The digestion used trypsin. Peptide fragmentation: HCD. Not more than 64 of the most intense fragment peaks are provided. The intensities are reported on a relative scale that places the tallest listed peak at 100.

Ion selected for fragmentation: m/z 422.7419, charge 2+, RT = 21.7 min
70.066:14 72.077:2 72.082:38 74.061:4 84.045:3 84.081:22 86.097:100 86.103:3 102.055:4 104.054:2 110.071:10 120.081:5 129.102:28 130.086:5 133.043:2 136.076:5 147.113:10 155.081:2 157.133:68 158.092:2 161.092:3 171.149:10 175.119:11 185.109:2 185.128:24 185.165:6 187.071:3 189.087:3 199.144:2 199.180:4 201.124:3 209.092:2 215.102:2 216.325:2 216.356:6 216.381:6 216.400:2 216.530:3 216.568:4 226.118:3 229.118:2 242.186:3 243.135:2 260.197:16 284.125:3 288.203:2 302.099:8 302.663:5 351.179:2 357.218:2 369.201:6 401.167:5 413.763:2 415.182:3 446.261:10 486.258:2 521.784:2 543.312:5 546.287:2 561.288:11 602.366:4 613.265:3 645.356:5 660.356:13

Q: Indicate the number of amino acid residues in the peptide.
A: Residue count: 8.

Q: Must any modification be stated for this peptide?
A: No.

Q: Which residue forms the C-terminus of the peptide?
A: Residue: lysine (K).

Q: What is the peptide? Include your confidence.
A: ALVDGELK
Confidence: 0.98

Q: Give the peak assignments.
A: y1 147.11, y2 260.20, y4 446.26, y5 561.29, y6 660.36, b2 185.13, y1-18 129.10, y1-17 130.09, y2-18 242.19, a2 157.13, int. GE 187.07, int. VD 215.10, int. EL 243.14, int. DGE 302.10, int. VDGE 401.17, int. DGEL 415.18, immonium V 72.08, immonium E-18 84.05, immonium K-17 84.08, immonium L/I 86.10, immonium E 102.06

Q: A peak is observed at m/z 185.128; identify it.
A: The signal at m/z 185.128 is annotated b2: the first 2 residues (AL), charge 1+.

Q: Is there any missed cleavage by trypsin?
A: Zero missed sites.

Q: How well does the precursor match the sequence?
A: The m/z should be 422.7424 in theory, so the error is -1.1 ppm.